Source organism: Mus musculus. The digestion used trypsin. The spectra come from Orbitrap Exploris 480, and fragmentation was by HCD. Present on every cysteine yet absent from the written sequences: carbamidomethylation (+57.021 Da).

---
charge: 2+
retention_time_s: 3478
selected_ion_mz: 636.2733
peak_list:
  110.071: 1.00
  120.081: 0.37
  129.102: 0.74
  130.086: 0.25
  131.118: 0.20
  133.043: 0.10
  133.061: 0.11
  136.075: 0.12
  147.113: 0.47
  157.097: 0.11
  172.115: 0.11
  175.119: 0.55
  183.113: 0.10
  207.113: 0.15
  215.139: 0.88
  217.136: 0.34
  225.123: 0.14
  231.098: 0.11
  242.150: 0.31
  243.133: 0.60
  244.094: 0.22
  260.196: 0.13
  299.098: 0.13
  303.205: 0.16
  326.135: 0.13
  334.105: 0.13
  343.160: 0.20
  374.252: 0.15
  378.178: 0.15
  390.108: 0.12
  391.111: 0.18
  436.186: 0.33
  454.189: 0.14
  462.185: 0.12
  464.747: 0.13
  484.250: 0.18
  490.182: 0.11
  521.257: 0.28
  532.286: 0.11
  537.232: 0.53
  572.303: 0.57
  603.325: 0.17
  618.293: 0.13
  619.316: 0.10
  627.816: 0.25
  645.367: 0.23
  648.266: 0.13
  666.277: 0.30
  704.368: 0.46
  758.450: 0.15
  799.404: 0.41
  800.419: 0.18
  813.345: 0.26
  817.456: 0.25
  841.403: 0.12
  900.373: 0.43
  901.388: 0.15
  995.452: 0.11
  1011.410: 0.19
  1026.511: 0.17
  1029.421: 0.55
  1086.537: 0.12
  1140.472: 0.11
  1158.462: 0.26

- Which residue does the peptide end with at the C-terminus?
  K, lysine.

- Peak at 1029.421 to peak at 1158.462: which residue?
  The difference is 129.041, which corresponds to glutamate (E), residue mass 129.043.

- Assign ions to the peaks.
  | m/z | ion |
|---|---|
| 147.11 | y1 |
| 436.19 | y3 |
| 537.23 | y4 |
| 666.28 | y5 |
| 813.35 | y6 |
| 900.37 | y7 |
| 1029.42 | y8 |
| 1158.46 | y9 |
| 243.13 | b2 |
| 129.10 | y1-H2O |
| 130.09 | y1-NH3 |
| 648.27 | y5-H2O |
| 1011.41 | y8-H2O |
| 225.12 | b2-H2O |
| 215.14 | a2 |
| 120.08 | Imm-F |
| 133.04 | Imm-C(cam) |

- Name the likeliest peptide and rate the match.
  IEESFETCEK [0.99]